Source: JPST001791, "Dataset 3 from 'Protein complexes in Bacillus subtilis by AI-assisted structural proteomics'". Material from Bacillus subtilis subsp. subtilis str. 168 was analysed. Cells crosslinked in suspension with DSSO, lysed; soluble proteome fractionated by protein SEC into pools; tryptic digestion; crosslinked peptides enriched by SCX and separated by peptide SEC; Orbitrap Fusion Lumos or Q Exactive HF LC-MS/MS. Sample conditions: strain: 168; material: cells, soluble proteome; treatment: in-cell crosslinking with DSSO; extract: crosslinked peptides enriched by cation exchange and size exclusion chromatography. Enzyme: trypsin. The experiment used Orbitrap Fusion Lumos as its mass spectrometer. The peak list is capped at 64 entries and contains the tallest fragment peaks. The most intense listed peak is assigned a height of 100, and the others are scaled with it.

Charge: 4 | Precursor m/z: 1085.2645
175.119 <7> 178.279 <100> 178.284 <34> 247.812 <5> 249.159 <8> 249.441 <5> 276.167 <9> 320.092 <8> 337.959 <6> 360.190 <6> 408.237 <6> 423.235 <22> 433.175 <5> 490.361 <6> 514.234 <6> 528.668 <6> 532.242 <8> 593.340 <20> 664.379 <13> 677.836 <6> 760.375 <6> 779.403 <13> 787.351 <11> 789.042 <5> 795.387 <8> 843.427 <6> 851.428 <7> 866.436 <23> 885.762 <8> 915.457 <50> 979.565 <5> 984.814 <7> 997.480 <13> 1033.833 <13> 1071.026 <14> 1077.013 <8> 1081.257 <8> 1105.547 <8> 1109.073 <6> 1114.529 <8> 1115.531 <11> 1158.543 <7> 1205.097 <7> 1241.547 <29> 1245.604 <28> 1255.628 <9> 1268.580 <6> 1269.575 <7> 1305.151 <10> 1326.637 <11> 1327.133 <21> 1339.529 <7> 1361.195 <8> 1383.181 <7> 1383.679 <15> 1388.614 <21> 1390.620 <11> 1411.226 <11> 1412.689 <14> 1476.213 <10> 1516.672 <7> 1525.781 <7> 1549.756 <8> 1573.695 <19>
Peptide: YLTAPEHKEDVAFSIQPDVSFNYLGQFDEMSDAGLFTR
Match confidence: 0.90
Mods: none
Chemical formula: C196H285N47O63S
Calculated monoisotopic mass: 4337.0263 Da
Precursor mass error: +0.6 ppm
Share of listed intensity explained: 45%
Bonds covered: 17 of 37
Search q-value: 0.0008
Protein match: Surfactin synthase subunit 1 (srfAA, P27206)
Location: 3456-3493
Measured neutral mass: 4337.029 Da
Residues the ladder does not order: Y1-A12, F13-I15, P17-V19, S20-Y23, D28-E29, G34-L35
Identified fragments:
y1: 175.12
a2: 249.16
y2: 276.17
b3-H2O: 360.19
y3: 423.24
y5: 593.34
y6: 664.38
b12²⁺: 677.84
y7: 779.40
y14²⁺: 787.35
b15²⁺: 851.43
y8: 866.44
b16²⁺: 915.46
y9: 997.48
b19²⁺: 1071.03
b20-H2O²⁺: 1105.55
y11: 1241.55
b23²⁺: 1326.64
b23²⁺ isotope: 1327.13
b24²⁺: 1383.18
b24²⁺ isotope: 1383.68
y12: 1388.61
y13: 1516.67
y14: 1573.70